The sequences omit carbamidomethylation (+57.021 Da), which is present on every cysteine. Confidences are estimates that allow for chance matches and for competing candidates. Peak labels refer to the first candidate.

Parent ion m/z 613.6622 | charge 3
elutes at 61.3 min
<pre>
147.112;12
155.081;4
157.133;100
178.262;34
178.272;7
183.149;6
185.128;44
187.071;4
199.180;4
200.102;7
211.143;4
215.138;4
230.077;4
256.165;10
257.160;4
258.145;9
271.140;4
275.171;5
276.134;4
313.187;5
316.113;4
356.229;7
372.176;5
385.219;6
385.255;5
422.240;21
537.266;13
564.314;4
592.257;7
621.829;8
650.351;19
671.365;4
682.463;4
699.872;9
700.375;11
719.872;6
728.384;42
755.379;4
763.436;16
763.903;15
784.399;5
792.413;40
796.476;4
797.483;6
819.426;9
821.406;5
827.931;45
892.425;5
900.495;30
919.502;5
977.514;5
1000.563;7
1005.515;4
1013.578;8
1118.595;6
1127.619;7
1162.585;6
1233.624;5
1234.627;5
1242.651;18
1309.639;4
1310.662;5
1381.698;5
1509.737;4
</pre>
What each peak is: 157.133 (a2); 827.931 (y16++); 185.128 (b2); 728.384 (y13++); 792.413 (y15++); 900.495 (y7); 422.240 (y3); 650.351 (y5); 1242.651 (y10); 763.436 (y6); 763.903 (y14++); 537.266 (y4); 147.112 (y1); 700.375 (b15-H2O++); 256.165 (b3); 699.872 (y12++); 258.145 (y2-NH3); 621.829 (y10++); 1013.578 (y8); 1127.619 (y9); 200.102 (int. AGA); 719.872 (y13-NH3++); 313.187 (b4); 275.171 (y2); 257.160 (y2-H2O); 671.365 (y11++); 230.077 (int. DN); 564.314 (y9++); 276.134 (int. FQ)
Proposed sequence: ALAGAGGVDNLHILDFQK [99%]
Formula: C82H131N23O25; Calculated monoisotopic mass: 1837.9686 Da; Precursor error: -2.1 ppm; Intensity explained: 71%; From protein: Adducin 3 (ADD3, A0A2I3M6A0); Measured neutral mass: 1837.965 Da

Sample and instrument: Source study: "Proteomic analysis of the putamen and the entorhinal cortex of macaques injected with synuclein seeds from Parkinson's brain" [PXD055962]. Putamen and entorhinal cortex patches lysed in RIPA; 5 µg protein short SDS-PAGE, in-gel trypsin digestion, peptide extraction; label-free LC-MS/MS on Orbitrap Fusion Lumos. The sample: organism: Papio (baboon). The digesting enzyme was trypsin. Fragmentation was carried out by HCD, with Orbitrap Fusion Lumos as the instrument.